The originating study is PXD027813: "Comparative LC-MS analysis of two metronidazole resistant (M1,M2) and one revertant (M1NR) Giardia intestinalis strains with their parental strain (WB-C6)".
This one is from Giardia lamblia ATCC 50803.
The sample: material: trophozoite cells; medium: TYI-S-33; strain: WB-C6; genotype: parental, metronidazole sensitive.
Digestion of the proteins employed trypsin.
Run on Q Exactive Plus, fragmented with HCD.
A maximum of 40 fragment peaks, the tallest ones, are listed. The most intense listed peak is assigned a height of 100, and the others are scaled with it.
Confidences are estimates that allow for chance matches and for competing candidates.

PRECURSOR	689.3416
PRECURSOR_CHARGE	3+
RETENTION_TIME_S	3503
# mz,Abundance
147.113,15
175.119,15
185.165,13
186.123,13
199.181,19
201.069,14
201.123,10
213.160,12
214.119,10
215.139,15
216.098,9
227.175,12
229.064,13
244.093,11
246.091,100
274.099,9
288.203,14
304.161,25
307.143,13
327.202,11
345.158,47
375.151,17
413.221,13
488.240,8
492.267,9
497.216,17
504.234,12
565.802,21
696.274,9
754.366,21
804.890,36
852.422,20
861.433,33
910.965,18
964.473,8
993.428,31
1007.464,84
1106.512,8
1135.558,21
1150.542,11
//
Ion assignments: y(1) = 147.113 | int VL-CO = 185.165 | int NV-CO = 186.123 | int VL = 213.160 | int NV = 214.119 | int LT = 215.139 | b(2)-NH3 = 229.064 | b(2) = 246.091 | y(2) = 307.143 | int NVL = 327.202 | b(3) = 345.158 | int TSAD = 375.151 | y(8)++ = 504.234 | y(5) = 696.274 | y(13)++ = 754.366 | y(14)++ = 804.890 | y(15)-H2O++ = 852.422 | y(15)++ = 861.433 | y(16)++ = 910.965 | y(8) = 1007.464 | y(9) = 1135.558
Proposed peptide: MNVLTSADVKPTLC(cam)TQC(cam)K
Confidence: 99%
Modified residues: carbamidomethylation on C14 and carbamidomethylation on C17
Precursor mass error: +1.1 ppm
Share of listed intensity explained: 67%
Bond coverage: 9 of 17
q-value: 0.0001
Precursor neutral mass: 2065.003 Da
Residues whose order the peaks leave open: M1-N2, S6-V9, P11-L13, C14-Q16